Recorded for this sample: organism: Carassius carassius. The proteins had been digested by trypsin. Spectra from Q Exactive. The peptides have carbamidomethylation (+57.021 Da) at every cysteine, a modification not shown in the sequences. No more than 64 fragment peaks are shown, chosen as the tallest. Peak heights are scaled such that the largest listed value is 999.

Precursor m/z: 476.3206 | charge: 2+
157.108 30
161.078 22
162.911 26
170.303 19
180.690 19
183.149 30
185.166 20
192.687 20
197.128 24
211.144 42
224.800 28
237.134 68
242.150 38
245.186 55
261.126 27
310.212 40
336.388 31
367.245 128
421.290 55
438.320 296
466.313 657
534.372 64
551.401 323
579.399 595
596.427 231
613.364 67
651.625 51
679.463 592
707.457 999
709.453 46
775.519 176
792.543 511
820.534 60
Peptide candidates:
#1 RPLVLQLI (prob. 0.99)
Modified residues: none
Elemental formula: C45H82N12O10
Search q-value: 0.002
Measured neutral mass: 950.627 Da
Specificity: one end was not made by the enzyme
Order not shown by the fragments: R1-L3
Interpreted peaks:
183.149,int PL-CO
211.144,int PL
237.134,b2-NH3
242.150,int LQ
245.186,y2
310.212,int PLV
367.245,b3
438.320,a4
466.313,b4
551.401,a5
579.399,b5
679.463,a6
707.457,b6
792.543,a7
820.534,b7